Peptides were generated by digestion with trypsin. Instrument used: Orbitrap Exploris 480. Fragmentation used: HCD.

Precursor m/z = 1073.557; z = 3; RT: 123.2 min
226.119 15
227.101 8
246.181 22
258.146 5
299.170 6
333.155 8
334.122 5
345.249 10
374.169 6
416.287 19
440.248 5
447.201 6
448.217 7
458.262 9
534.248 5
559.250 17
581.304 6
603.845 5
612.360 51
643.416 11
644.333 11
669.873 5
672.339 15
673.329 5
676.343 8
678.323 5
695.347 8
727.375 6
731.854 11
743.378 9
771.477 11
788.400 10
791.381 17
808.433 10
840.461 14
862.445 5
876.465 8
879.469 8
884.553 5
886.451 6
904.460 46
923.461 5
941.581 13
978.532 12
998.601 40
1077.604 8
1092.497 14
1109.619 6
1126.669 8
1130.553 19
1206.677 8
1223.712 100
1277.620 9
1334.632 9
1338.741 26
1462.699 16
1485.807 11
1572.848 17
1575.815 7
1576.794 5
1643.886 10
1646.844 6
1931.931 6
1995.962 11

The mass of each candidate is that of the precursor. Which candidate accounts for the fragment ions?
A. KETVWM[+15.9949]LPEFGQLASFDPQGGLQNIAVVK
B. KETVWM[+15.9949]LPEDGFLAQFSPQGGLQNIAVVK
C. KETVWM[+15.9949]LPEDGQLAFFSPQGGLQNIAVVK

Option A. Counting the matched b and y ions gives 30 for A, 18 for B and 18 for C.

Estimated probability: 0.99
Labelled peaks: 226.119 int PQ, 227.101 int PE, 246.181 y2, 258.146 b2, 299.170 int GQL, 333.155 int FGQ, 334.122 int WM[+15.9949], 345.249 y3, 374.169 int PEF, 416.287 y4, 440.248 b4-H2O, 458.262 b4, 559.250 int PEFGQ, 581.304 int PQGGLQ, 603.845 y12-NH3^2, 612.360 y12^2, 643.416 y6, 644.333 b5, 669.873 y13^2, 672.339 int PEFGQL, 727.375 b6-CH4SO, 731.854 b12^2, 771.477 y7, 788.400 b13^2, 791.381 b6, 840.461 b7-CH4SO, 876.465 a7, 884.553 y8, 886.451 b7-H2O, 904.460 b7, 941.581 y9, 998.601 y10, 1109.619 y11-NH3, 1126.669 y11, 1130.553 b9, 1206.677 y12-NH3, 1223.712 y12, 1277.620 b10, 1334.632 b11, 1338.741 y13, 1462.699 b12, 1485.807 y14, 1572.848 y15, 1575.815 b13, 1643.886 y16, 1646.844 b14, 1995.962 b17